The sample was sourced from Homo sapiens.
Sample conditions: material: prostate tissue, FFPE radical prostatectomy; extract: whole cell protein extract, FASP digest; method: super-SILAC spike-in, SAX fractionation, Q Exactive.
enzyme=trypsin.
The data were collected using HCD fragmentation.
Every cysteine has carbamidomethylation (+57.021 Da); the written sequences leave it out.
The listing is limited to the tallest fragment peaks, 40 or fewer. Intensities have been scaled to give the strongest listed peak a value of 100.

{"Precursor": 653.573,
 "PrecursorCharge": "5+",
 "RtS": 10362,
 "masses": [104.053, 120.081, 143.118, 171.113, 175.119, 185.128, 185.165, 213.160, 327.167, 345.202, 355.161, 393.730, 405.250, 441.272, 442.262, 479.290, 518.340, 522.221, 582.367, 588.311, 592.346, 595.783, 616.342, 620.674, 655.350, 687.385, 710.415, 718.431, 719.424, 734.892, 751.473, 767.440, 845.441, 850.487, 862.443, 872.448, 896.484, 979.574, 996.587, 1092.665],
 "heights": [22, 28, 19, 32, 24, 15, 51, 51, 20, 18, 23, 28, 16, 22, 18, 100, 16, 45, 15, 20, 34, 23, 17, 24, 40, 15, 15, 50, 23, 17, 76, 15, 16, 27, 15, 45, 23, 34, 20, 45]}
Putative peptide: DLHILPPPLIPTPPPDDPRLSQLLPAERR
Confidence: fairly confident
Runners-up: none found
Modifications: none | Calculated mass: 3262.8190 Da | Share of listed intensity explained: 34% | Bond coverage: 8 of 28 | Measured neutral mass: 3262.829 Da
Peak labels: 175.119 = y1, 345.202 = b6^2, 393.730 = b7^2, 405.250 = internal LPPP, 442.262 = b8^2, 479.290 = y12^3, 522.221 = internal PPPDD, 592.346 = b5, 620.674 = y16^3, 718.431 = y12^2, 767.440 = y13-NH3^2, 996.587 = b9